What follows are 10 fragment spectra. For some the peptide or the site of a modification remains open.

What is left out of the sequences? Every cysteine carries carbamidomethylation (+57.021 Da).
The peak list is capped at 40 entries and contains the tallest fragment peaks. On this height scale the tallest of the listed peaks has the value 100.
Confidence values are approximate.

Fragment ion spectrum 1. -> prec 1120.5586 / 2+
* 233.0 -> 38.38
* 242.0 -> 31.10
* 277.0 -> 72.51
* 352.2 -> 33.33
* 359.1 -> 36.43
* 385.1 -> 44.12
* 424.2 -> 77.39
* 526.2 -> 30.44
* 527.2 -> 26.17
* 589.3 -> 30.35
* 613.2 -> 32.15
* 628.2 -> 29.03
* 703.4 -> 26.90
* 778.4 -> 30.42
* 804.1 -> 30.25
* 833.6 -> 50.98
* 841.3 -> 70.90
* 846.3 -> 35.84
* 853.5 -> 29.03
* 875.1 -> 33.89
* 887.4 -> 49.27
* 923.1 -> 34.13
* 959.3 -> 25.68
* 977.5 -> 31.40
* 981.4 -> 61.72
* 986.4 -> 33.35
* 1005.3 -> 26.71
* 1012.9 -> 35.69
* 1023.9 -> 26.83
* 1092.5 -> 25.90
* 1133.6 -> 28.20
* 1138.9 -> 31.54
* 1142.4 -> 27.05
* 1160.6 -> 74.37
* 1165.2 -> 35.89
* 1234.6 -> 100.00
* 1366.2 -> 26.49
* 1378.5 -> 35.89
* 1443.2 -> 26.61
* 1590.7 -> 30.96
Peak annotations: {"y5": 589.3, "y8": 887.4, "y14": 1590.7, "b2": 277.0, "b3": 424.2, "b8-H2O": 977.5, "b9-NH3": 1092.5}
Peptide: EFFILTDENEDGQLTLSIR
How sure: probable, 90%
Chemical formula: C99H154N24O35
Bond coverage: 5 of 18
Measured neutral mass: 2239.103 Da

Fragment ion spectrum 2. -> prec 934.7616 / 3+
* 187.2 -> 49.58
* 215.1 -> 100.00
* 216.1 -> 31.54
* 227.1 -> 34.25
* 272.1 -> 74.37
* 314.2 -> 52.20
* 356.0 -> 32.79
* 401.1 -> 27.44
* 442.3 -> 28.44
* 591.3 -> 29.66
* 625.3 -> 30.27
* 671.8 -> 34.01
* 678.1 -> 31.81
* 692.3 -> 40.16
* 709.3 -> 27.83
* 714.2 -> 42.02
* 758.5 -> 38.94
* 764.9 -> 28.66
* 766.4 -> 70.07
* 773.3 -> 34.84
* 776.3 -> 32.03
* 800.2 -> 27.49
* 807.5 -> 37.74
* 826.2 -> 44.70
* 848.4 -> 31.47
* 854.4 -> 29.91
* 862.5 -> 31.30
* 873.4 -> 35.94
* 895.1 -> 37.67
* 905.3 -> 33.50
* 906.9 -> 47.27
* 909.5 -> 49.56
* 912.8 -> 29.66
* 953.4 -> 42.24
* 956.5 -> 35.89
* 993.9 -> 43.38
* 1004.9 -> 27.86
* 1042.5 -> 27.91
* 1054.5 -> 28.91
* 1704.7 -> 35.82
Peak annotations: {"y2": 272.1, "y3": 401.1, "y5": 625.3, "y16++": 953.4, "b2": 215.1, "b3": 314.2, "a2": 187.2}
Peptide: TLVLSTDPAHSLADSFDM[+15.9949]EMSHEPR
How sure: uncertain, 45%
Not ruled out: TLVLSTDPAHSLADSFDMEM[+15.9949]SHEPR, uncertain, 45%
Measured neutral mass: 2801.263 Da

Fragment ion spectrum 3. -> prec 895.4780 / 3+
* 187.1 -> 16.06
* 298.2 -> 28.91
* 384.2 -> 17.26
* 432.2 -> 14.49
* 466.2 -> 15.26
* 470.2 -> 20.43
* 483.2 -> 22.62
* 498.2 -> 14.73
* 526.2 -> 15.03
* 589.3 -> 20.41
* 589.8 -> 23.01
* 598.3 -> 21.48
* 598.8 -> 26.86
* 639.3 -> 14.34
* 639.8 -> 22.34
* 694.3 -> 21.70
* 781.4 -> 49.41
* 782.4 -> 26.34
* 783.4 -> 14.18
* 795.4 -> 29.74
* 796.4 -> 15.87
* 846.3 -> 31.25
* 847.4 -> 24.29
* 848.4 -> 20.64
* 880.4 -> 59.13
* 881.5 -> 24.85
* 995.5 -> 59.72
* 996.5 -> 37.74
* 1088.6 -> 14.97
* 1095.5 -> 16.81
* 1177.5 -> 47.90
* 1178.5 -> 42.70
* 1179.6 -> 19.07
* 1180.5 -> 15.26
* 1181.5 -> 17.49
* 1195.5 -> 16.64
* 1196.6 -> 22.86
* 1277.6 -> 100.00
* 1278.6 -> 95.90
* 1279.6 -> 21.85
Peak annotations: {"y4": 432.2, "y6": 694.3, "y7": 795.4, "y12": 1277.6, "y12++": 639.3, "b5": 470.2, "b9": 880.4, "b10": 995.5, "b10++": 498.2, "b12": 1195.5, "b12++": 598.8, "b12-H2O": 1177.5, "b8 or b16++": 781.4, "y7 M+1": 796.4, "b9 M+1": 881.5, "b10 M+1": 996.5, "b12-H2O M+1": 1178.5, "y12 M+1": 1278.6}
Peptide: KGGLNPDVVDVTLVPGDNVTFDITAK
How sure: probable, 90%
Chemical formula: C119H194N30O40
Bond coverage: 8 of 25
Measured neutral mass: 2683.412 Da

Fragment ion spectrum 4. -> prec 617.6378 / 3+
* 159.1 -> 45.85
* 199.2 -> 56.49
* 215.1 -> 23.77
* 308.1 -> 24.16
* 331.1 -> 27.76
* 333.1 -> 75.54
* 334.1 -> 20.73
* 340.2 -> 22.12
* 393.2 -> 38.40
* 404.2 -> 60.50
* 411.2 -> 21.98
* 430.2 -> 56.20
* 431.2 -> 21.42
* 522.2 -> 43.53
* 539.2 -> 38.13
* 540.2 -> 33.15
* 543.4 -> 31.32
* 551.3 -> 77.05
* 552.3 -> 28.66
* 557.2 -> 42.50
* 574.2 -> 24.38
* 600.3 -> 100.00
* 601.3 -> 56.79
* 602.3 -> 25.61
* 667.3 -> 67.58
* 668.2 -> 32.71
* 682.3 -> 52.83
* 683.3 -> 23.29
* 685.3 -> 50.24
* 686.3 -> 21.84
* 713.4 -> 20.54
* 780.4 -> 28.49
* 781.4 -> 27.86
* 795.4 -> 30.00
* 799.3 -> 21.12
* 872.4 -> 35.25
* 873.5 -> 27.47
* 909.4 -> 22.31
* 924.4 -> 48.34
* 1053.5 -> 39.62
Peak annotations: {"y2": 333.1, "y3": 404.2, "y4": 551.3, "y5": 682.3, "y6": 795.4, "y7": 924.4, "y8": 1053.5, "b5": 557.2, "b6": 685.3, "b4-NH3": 411.2, "b5-H2O": 539.2, "b6-H2O": 667.3, "b7-H2O": 780.4, "b8-H2O": 909.4, "imm. W": 159.1, "y4 M+1": 552.3, "b6-H2O M+1": 668.2, "y5 M+1": 683.3, "b6 M+1": 686.3}
Peptide: QPTTEQIEELMFAWK
How sure: secure, 99%
Chemical formula: C84H127N19O26S
Bond coverage: 9 of 14
Measured neutral mass: 1849.892 Da

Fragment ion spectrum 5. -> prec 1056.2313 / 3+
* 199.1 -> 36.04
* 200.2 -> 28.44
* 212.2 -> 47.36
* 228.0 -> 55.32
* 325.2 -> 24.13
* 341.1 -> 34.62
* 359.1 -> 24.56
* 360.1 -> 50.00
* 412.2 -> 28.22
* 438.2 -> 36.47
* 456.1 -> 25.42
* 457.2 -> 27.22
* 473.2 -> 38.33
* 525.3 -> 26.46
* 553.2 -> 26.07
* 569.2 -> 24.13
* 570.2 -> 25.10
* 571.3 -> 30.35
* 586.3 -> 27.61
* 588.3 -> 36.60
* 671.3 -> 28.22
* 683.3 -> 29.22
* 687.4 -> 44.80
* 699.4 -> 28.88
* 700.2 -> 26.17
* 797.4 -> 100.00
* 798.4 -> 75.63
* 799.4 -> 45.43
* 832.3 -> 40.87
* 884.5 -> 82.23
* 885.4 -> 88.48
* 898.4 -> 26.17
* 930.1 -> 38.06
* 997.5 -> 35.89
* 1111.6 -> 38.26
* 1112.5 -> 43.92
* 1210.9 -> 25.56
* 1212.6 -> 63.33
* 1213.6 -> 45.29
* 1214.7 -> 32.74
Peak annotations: {"y4": 360.1, "y5": 473.2, "y6": 586.3, "y8": 797.4, "y9": 884.5, "y10": 997.5, "y11": 1111.6, "y12": 1212.6, "y21++": 1112.5, "b6": 699.4, "y6-NH3": 569.2, "y7-NH3": 683.3, "a2": 199.1, "a6": 671.3, "y12 M+1": 1213.6}
Peptide: IIQDDNPFSQQVQTINITNLSPNLIAAAK
How sure: probable, 90%
Chemical formula: C139H228N38O46
Bond coverage: 10 of 28
Measured neutral mass: 3165.672 Da

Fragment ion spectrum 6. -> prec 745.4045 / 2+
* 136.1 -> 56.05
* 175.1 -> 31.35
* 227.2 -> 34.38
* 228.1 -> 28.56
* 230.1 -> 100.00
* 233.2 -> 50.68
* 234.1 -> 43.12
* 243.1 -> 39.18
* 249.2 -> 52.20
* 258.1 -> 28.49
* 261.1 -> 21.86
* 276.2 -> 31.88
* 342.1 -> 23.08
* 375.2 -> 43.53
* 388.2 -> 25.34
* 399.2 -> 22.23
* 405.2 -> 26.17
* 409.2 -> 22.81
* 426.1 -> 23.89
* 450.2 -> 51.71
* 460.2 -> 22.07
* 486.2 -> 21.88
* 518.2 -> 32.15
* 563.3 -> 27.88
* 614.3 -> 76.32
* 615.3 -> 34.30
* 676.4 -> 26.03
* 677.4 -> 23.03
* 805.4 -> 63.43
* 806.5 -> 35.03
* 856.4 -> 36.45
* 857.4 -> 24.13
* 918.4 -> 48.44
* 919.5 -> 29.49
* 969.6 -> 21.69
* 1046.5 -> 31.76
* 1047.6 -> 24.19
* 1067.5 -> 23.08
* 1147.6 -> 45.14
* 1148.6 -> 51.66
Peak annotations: {"y1": 175.1, "y3": 450.2, "y4": 563.3, "y5": 676.4, "y6": 805.4, "y7": 918.4, "y7++": 460.2, "y8": 1046.5, "y9": 1147.6, "b2": 230.1, "b4-H2O": 426.1, "y6 M+1": 806.5, "y7 M+1": 919.5, "y8 M+1": 1047.6}
Peptide: DNITQLELIFQR
How sure: secure, 99%
Chemical formula: C66H108N18O21
Bond coverage: 9 of 11
Measured neutral mass: 1488.794 Da

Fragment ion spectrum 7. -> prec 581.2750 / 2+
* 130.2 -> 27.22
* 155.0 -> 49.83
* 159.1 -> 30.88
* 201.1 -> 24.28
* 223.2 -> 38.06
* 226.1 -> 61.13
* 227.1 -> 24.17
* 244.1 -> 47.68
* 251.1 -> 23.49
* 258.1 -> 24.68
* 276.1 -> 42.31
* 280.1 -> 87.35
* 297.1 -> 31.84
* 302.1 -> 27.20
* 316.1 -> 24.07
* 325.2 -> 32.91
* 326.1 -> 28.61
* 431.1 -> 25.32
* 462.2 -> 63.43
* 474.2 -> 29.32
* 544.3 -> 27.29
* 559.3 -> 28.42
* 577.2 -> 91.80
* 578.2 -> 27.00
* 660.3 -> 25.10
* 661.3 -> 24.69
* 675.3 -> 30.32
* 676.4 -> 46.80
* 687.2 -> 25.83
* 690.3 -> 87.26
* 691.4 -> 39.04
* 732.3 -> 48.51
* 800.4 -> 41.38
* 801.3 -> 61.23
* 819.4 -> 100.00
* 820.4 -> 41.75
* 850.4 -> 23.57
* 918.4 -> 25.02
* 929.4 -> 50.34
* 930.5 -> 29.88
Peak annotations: {"y2": 276.1, "y3": 462.2, "y4": 577.2, "y5": 690.3, "y6": 819.4, "y7": 918.4, "b2": 244.1, "y2-H2O": 258.1, "y4-H2O": 559.3, "b2-H2O": 226.1, "b3-H2O": 325.2, "imm. W": 159.1, "y4 M+1": 578.2, "y5 M+1": 691.4, "y6 M+1": 820.4}
Peptide: ENVEIDWEK
How sure: secure, 99%
Chemical formula: C51H76N12O19
Bond coverage: 6 of 8
Measured neutral mass: 1160.535 Da

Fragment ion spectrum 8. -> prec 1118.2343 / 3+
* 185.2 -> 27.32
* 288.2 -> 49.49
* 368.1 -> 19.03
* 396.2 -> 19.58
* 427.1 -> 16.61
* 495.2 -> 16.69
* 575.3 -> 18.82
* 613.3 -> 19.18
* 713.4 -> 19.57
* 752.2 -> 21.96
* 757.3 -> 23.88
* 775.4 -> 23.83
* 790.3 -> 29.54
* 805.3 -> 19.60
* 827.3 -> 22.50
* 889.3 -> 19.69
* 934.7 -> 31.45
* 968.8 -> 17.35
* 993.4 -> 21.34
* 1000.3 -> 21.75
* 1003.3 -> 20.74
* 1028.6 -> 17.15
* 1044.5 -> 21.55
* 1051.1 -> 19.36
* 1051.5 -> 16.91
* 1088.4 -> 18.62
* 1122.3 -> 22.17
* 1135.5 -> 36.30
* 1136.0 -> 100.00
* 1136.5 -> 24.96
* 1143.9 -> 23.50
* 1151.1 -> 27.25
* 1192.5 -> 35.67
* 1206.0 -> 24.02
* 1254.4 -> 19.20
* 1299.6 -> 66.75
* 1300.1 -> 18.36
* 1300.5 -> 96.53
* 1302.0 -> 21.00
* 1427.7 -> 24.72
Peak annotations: {"y2": 288.2, "y7": 889.3, "y11": 1299.6, "y12": 1427.7, "y19++": 1051.5, "y21++": 1136.0, "y22++": 1192.5, "y24++": 1300.1, "y29+++": 1028.6, "b15++": 713.4, "b5-H2O": 396.2, "b6-H2O": 495.2, "a2": 185.2, "y6-NH3 or y21+++": 757.3}
Peptide: LVGGSVNQSQLPASSQGSVEKPVVDDELEDLR
How sure: uncertain, 60%
Measured neutral mass: 3351.681 Da

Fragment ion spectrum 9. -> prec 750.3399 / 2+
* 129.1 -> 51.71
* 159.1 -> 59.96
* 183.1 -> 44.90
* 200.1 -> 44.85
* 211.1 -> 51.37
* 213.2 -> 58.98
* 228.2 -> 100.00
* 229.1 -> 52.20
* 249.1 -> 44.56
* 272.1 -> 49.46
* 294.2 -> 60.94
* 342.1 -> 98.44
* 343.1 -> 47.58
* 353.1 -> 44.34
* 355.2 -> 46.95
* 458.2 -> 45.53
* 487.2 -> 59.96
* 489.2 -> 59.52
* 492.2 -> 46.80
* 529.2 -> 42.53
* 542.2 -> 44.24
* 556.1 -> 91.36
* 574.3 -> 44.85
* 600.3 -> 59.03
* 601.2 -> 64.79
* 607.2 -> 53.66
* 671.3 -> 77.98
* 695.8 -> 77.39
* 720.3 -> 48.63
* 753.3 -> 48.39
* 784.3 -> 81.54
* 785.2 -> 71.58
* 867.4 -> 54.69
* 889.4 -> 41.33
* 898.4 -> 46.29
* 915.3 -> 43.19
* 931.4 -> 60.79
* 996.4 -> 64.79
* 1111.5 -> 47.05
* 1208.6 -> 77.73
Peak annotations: {"y2": 294.2, "y4": 556.1, "y5": 671.3, "y6": 784.3, "y7": 931.4, "b2": 228.2, "y1-H2O": 129.1, "b2-NH3": 211.1, "a2": 200.1}
Peptide: INPDEFLDM[+15.9949]DFK
How sure: secure, 99%
Chemical formula: C67H98N14O23S
Bond coverage: 6 of 11
Measured neutral mass: 1498.665 Da

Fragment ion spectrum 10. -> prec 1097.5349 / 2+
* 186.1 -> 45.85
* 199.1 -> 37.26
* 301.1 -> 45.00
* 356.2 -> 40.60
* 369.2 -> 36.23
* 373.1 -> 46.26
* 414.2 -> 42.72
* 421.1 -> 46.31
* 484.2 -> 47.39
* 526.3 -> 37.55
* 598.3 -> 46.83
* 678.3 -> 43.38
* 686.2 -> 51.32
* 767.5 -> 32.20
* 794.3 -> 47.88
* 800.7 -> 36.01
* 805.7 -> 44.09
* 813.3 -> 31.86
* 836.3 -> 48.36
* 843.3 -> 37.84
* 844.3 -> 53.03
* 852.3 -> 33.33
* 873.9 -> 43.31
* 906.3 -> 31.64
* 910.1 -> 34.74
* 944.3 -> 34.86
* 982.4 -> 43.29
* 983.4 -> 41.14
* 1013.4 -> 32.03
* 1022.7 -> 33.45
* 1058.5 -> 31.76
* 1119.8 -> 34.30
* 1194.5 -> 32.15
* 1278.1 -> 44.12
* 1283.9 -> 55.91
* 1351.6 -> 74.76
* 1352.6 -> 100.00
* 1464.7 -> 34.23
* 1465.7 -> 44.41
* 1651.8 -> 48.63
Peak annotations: {"y3": 373.1, "y7": 844.3, "y11": 1351.6, "y12": 1464.7, "b2": 186.1, "b8": 843.3, "b4-NH3": 369.2, "b6-H2O": 526.3}
Peptide: ANLSGTWLGTYWQQTNPTR
How sure: probable, 90%
Chemical formula: C98H144N28O30
Bond coverage: 5 of 18
Measured neutral mass: 2193.055 Da

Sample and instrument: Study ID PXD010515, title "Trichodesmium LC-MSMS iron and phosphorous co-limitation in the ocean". Sample: Trichodesmium erythraeum IMS101. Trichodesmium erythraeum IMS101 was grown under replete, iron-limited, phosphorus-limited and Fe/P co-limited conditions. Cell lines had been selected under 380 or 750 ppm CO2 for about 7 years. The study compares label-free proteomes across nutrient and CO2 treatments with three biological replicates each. Sample details: strain: IMS101. Proteins were cut into peptides with trypsin. The instrument was Orbitrap Fusion. Fragment masses are of low resolution, good to about 0.5 m/z.